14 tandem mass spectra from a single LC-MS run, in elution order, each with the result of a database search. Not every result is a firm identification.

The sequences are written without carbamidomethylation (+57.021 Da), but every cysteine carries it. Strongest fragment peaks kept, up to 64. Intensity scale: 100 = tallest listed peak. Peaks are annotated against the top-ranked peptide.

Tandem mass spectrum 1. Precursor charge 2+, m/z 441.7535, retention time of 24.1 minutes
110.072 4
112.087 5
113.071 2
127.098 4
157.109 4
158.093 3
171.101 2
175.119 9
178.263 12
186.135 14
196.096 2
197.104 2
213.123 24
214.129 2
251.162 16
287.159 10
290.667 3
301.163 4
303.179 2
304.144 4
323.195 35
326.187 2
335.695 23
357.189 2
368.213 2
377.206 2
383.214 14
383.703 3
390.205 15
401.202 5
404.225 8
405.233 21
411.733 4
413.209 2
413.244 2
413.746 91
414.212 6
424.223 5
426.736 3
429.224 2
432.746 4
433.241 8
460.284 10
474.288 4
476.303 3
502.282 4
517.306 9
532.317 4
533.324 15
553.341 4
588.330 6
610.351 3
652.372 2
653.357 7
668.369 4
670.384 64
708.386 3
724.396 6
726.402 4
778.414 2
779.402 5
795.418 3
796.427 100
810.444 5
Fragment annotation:
y1 175.12
y3 303.18
b4 424.22
b5(2+) 290.67
b6(2+) 326.19
b7 708.39
y1-H2O 157.11
y1-NH3 158.09
y2-H2O 214.13
precursor-H2O(2+) 432.75
precursor-NH3(2+) 433.24
imm(R-NH3) 112.09
ID: [Gln->pyro-Glu]-QRVGRAGR [long shot, 30%]

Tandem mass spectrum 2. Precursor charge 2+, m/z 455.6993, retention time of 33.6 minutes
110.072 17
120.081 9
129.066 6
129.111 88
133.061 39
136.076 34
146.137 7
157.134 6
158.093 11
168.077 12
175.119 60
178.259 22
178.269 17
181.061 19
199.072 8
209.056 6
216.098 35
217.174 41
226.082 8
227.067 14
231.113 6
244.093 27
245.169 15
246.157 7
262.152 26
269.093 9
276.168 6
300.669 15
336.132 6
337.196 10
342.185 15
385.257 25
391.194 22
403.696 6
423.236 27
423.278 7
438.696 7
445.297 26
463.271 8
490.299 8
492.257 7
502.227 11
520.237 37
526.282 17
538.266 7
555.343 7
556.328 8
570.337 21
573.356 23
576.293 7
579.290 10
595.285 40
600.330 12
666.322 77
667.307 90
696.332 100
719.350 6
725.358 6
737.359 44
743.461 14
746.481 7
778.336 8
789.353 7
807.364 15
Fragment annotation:
y1 175.12
y2 262.15
y3 391.19
y4 520.24
y5 667.31
b2 244.09
y1-NH3 158.09
y4-H2O 502.23
y6-NH3 778.34
b2-H2O 226.08
b2-NH3 227.07
a2 216.10
imm(F) 120.08
ID: DQFEESR [very likely, 90%]
Theoretical neutral mass: 909.3828 Da; Order taken from the database: D1-Q2

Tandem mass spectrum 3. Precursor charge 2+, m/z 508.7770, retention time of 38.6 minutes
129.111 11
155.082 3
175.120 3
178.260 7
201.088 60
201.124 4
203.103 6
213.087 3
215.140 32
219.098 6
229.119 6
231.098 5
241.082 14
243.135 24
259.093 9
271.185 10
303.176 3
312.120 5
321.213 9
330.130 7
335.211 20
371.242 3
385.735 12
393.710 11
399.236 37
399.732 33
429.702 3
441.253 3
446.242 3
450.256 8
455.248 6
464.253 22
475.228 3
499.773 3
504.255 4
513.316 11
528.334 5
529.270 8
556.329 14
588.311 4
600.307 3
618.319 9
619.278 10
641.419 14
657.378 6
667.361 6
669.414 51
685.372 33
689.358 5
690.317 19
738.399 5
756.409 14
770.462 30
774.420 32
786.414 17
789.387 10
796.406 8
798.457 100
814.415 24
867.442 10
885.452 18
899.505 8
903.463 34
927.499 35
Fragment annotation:
y1 175.12
y2 303.18
y5 618.32
y6 774.42
y7 903.46
b2 243.14
b3 399.24
y5-H2O 600.31
y6-H2O 756.41
y7-H2O 885.45
a2 215.14
a3 371.24
precursor-H2O(2+) 499.77
ID: IERVSEQR [toss-up, 40%]

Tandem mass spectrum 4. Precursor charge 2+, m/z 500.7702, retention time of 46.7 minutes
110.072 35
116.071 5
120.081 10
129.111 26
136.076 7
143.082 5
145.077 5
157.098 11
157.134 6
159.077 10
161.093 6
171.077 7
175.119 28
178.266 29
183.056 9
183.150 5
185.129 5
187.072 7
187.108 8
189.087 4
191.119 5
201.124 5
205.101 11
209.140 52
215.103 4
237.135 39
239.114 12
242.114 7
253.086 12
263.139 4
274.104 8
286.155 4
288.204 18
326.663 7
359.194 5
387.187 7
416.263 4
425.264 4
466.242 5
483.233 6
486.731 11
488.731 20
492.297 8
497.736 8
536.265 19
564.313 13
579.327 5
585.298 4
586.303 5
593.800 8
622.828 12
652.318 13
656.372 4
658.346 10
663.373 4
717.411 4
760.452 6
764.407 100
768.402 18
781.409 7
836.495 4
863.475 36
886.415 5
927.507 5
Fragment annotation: none made
ID: unidentified

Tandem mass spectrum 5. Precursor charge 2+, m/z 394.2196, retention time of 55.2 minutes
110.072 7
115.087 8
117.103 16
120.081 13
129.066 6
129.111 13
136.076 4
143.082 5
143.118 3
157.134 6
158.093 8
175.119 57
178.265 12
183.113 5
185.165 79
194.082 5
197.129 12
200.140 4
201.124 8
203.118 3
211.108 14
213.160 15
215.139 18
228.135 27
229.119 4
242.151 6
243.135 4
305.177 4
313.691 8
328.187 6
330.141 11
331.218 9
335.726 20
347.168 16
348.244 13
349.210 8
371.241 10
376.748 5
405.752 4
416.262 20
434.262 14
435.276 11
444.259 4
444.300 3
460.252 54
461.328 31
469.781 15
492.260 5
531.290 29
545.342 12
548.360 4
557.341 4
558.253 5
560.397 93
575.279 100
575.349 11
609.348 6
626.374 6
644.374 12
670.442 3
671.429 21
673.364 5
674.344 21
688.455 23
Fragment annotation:
y1 175.12
y3 347.17
y4 460.25
y5 575.28
y6 674.34
b2 213.16
b3 328.19
y1-NH3 158.09
y3-NH3 330.14
y5-NH3 558.25
a2 185.17
ID: LVDIGDR [very likely, 85%]
Theoretical neutral mass: 786.4236 Da; Order taken from the database: G5-D6

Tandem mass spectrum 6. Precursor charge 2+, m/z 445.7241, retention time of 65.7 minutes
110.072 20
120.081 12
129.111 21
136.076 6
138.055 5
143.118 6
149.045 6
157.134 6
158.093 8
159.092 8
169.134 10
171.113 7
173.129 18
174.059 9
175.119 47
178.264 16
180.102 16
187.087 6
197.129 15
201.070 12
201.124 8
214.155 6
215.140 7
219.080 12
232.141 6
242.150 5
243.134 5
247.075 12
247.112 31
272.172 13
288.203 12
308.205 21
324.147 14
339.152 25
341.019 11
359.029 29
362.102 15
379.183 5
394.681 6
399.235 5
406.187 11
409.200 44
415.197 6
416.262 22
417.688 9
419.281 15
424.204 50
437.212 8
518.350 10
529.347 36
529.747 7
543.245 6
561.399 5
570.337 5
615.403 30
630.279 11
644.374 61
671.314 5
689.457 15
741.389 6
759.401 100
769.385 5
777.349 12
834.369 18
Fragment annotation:
y1 175.12
y2 232.14
y7 777.35
b2 171.11
y1-NH3 158.09
a2 143.12
precursor-NH3(2+) 437.21
ID: LGEMLDGR [toss-up, 50%]; else MDTAPVTR [long shot, 5%]
Probably co-isolated: IM[Oxidation]QLGFSHACR (3+), giving y3 406.19, y4 543.25, y5 630.28, y7 834.37

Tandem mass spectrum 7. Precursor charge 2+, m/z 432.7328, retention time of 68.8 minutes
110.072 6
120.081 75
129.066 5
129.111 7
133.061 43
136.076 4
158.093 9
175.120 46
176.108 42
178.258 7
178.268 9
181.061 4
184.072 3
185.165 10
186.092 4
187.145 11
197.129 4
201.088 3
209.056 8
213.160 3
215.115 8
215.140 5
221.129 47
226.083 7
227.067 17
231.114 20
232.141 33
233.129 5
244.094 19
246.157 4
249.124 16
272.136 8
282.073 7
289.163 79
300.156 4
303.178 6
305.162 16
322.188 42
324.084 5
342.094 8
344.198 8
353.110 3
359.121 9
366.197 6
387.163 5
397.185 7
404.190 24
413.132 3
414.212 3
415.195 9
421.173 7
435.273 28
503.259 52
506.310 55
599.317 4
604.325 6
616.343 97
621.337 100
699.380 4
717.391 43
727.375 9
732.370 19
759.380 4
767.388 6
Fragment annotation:
y1 175.12
y2 289.16
y3 404.19
y4 503.26
y5 616.34
y6 717.39
b2 249.12
y1-NH3 158.09
y2-NH3 272.14
y3-NH3 387.16
y5-NH3 599.32
y6-H2O 699.38
b2-H2O 231.11
b3-H2O 344.20
a2 221.13
internal LV-CO 185.17
internal TL-CO 187.15
internal TL-H2O 197.13
internal LV 213.16
internal TL 215.14
imm(F) 120.08
ID: FTLVDNR [near certain, 99%]
Theoretical neutral mass: 863.4501 Da; Order taken from the database: none
Probably co-isolated: DQDAIFR (2+), giving b2 244.09, y2 322.19, b3 359.12, y3 435.27, y4 506.31, y5 621.34

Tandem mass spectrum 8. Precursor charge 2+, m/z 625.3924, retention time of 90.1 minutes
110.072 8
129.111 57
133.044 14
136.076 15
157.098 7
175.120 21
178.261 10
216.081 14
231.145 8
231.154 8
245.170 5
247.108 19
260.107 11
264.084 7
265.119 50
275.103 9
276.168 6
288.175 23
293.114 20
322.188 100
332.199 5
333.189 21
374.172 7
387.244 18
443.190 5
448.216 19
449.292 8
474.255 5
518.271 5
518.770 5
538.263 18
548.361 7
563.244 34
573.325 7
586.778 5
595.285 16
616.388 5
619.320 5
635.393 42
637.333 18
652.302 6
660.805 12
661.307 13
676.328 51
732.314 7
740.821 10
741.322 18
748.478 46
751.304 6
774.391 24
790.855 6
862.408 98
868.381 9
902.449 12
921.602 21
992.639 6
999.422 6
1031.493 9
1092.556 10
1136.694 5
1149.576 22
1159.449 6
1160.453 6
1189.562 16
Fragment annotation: none made
ID: no peptide assigned
A peptide near this m/z would explain some peaks: EYVCMGTEQHVTDFR (3+), giving y1 175.12, b2 293.11, y2 322.19, y4 538.26, y5 637.33, y6 774.39, y7 902.45, y8 1031.49, y10 1189.56

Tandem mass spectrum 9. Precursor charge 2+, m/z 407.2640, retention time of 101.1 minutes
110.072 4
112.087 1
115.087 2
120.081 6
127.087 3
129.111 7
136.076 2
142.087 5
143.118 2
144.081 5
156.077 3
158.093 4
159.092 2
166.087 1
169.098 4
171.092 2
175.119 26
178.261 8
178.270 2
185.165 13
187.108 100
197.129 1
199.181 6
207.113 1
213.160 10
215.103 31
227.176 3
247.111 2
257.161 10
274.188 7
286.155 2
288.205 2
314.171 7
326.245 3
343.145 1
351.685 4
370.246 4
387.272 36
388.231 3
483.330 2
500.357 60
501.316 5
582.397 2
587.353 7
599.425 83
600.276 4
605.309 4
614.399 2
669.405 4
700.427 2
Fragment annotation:
y1 175.12
y2 274.19
y3 387.27
y4 500.36
y5 599.43
b2 215.10
b3 314.17
y1-NH3 158.09
y2-NH3 257.16
y3-NH3 370.25
y4-NH3 483.33
y5-NH3 582.40
a2 187.11
internal VL-CO 185.17
internal LI-CO 199.18
internal VL 213.16
internal LI 227.18
internal VLI 326.25
imm(R-NH3) 112.09
ID: DVVLIVR [very likely, 85%]
Theoretical neutral mass: 812.5120 Da; Order taken from the database: D1-V2

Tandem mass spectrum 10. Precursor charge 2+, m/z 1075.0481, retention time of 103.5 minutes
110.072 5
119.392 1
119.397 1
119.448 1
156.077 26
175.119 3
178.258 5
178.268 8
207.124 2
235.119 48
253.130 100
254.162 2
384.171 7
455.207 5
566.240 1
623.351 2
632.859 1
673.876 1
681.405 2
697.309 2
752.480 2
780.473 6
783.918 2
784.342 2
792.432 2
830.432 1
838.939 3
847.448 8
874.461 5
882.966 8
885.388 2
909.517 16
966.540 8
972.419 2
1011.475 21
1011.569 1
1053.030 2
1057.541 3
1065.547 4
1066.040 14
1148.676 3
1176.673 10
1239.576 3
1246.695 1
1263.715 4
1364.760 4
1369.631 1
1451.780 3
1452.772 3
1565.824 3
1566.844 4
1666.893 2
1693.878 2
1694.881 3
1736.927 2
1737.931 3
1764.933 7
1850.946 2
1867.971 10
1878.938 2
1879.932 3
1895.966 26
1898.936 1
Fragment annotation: none made
ID: unidentified

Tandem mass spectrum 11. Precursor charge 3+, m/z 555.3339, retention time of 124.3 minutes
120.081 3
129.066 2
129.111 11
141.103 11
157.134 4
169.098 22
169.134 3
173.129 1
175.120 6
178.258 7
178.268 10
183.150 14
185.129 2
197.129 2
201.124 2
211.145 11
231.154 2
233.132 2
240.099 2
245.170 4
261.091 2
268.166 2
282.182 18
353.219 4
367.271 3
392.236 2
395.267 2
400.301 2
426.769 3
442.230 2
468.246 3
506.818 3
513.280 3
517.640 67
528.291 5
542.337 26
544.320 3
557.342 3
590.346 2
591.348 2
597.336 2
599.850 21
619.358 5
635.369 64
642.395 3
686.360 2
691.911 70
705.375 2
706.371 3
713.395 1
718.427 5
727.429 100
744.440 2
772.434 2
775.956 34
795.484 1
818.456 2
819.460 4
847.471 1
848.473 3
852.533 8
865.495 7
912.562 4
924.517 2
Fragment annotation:
y1 175.12
y5 557.34
y9(2+) 506.82
y10(2+) 542.34
y11(2+) 599.85
y12(2+) 635.37
y13(2+) 691.91
y14(2+) 727.43
y15(2+) 775.96
y15(3+) 517.64
b2 211.15
b3 282.18
b4 395.27
y7-NH3 795.48
y14-H2O(2+) 718.43
a2 183.15
a4 367.27
internal PA-CO 141.10
internal AL-CO 157.13
internal PA 169.10
internal PV-CO 169.13
internal SL-CO 173.13
internal AL 185.13
internal PV 197.13
internal SL 201.12
internal PALA 353.22
internal PALAD 468.25
ID: LPALADASLVRPVVSR [near certain, 99%]
Theoretical neutral mass: 1662.9781 Da; Order taken from the database: S8-R11, P12-S15

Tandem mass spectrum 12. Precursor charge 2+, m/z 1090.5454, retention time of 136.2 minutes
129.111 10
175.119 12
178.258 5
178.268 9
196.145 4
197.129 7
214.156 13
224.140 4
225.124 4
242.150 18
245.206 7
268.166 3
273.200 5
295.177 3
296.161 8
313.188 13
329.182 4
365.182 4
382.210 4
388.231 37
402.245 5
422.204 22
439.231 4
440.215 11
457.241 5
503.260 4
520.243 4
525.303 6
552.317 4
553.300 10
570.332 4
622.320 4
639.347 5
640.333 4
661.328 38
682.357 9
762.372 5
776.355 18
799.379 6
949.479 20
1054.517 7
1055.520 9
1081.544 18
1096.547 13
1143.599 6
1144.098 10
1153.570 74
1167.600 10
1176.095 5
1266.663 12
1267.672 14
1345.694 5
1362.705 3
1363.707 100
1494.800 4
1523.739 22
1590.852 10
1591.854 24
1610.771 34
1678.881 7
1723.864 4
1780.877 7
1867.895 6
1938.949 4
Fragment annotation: none made
ID: no reliable match

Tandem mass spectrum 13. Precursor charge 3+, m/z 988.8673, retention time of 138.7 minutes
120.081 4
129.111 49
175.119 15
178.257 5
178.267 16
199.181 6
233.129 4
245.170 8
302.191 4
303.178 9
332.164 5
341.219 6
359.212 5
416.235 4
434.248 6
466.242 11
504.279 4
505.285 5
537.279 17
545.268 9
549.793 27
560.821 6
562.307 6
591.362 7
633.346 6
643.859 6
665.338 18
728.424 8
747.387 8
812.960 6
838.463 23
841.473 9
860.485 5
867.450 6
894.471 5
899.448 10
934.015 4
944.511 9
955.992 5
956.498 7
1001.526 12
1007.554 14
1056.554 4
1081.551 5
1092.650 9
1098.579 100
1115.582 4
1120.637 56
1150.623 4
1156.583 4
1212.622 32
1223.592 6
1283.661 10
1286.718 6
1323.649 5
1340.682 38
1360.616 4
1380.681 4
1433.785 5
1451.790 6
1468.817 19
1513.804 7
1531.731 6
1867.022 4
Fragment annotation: none made
ID: no confident match

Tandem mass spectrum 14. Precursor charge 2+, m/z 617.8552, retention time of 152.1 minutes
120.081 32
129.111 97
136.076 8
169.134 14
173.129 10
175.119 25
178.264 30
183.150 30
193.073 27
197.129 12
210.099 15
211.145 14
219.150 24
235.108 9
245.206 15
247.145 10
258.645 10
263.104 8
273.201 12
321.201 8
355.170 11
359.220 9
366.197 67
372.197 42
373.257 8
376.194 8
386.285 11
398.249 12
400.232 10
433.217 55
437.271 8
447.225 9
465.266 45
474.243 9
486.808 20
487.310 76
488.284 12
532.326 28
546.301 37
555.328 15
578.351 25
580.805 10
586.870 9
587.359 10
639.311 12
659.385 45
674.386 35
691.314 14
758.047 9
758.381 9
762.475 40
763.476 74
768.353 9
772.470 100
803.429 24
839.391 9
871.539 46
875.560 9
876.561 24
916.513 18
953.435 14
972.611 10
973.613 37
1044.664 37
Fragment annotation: none made
ID: no reliable match

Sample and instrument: In terms of species, the sample is from Rhizobium etli CFN 42. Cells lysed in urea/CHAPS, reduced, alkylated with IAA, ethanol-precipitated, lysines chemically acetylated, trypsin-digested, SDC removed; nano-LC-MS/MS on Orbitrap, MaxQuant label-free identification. Conditions of this sample: strain: CFN42; material: free-living cells; setting: free-living culture; time: 6 h growth; medium: minimal medium with ammonium chloride and succinate. Protease for the digest: trypsin. The peptide ions were fragmented by HCD; the mass spectrometer was LTQ.